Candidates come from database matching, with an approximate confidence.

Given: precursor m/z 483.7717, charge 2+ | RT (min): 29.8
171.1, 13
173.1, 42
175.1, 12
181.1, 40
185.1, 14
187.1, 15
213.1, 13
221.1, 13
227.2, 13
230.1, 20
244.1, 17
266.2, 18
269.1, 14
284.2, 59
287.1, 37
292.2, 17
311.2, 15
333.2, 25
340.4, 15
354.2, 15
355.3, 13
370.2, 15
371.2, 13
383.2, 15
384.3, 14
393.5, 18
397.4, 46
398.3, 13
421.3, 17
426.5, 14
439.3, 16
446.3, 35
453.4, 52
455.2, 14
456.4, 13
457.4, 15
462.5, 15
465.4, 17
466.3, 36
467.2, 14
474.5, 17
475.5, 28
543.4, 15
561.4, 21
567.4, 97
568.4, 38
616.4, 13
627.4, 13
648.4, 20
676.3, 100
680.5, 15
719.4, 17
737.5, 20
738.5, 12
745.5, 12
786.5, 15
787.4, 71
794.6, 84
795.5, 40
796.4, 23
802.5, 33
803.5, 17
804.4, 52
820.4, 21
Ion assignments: 284.2 y2 | 567.4 y5 | 680.5 y6 | 737.5 y7 | 794.6 y8 | 173.1 b1 | 230.1 b2 | 287.1 b3 | 820.4 b8 | 266.2 y2-H2O | 269.1 b3-H2O | 568.4 y5 iso1 | 738.5 y7 iso1 | 795.5 y8 iso1
Putative IDs:
* [+43.0058]-EGGIGIIHK [85%]
Formula: C42H71N13O13 | Calculated mass: 965.5294 Da | Intensity explained: 32% | Backbone bonds with an ion: 6 of 8 | Observed mass: 965.529 Da | Residues the ladder does not order: G5-I7

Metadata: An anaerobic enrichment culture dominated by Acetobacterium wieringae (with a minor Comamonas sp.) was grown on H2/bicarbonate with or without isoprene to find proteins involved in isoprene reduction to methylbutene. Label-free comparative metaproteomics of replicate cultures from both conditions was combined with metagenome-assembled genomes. Recorded for this sample: organism: enrichment culture (Acetobacterium wieringae and Comamonas sp.); material: cells; medium: H2/bicarbonate minimal medium; treatment: no isoprene; time: 10 days. For digestion, trypsin was used. Fragmentation by HCD; spectra measured on Orbitrap Fusion Lumos. Fragments were measured at unit resolution, so match them within 0.5 m/z.